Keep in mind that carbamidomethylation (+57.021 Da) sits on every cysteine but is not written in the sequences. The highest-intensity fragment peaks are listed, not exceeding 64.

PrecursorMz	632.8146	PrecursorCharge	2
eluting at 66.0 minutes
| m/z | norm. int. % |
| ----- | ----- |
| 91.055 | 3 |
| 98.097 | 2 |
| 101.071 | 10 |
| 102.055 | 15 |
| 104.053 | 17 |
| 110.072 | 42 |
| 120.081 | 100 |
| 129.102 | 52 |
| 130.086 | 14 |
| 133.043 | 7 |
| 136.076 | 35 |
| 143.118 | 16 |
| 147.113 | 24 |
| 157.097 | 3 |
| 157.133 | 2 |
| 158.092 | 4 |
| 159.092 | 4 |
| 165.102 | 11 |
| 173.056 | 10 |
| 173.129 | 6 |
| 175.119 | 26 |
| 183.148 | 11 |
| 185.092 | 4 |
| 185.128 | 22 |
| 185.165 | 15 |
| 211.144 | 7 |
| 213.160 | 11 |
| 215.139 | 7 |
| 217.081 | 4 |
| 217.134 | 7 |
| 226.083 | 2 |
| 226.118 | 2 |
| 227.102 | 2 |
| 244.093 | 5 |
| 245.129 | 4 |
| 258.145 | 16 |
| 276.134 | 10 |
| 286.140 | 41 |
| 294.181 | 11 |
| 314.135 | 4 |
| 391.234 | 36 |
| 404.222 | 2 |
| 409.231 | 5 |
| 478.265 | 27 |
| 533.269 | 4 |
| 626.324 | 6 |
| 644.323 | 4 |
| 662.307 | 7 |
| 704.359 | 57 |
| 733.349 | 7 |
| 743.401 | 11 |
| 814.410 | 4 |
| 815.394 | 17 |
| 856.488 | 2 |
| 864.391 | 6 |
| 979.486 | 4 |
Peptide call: DGLFQPESPFK, secure
Elemental formula: C59H85N13O18; Calculated mass: 1263.6136 Da; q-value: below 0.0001; Observed mass: 1263.615 Da; Order not fixed by the main ion series: D1-G2, F4-Q5, P6-E7
Matched peaks: imm Q = 101.07, imm E = 102.06, imm F = 120.08, y1-H2O = 129.10, y1-NH3 = 130.09, y1 = 147.11, internal-SP-CO = 157.10, b2 = 173.06, internal-SP = 185.09, internal-ES = 217.08, internal-PF-CO = 217.13, internal-QP = 226.12, internal-PE = 227.10, internal-PF = 245.13, a3 = 258.15, internal-FQ = 276.13, b3 = 286.14, y2 = 294.18, internal-PES = 314.14, y3 = 391.23, y4 = 478.27, y6 = 704.36, y7-H2O = 814.41, y7-NH3 = 815.39, y8 = 979.49

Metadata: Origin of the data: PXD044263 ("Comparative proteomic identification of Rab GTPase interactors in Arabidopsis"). The sample was sourced from Arabidopsis thaliana. The sample: strain: Col-0; material: roots; treatment: naphthyl acetic acid; dose: 5 µM; time: 3 days after treatment (17 days growth); medium: 0.3x Murashige and Skoog, 1% sucrose, liquid; extract: anti-GFP co-immunoprecipitation of crosslinked microsomes. The sample was digested using trypsin. For these measurements the instrument was Q Exactive.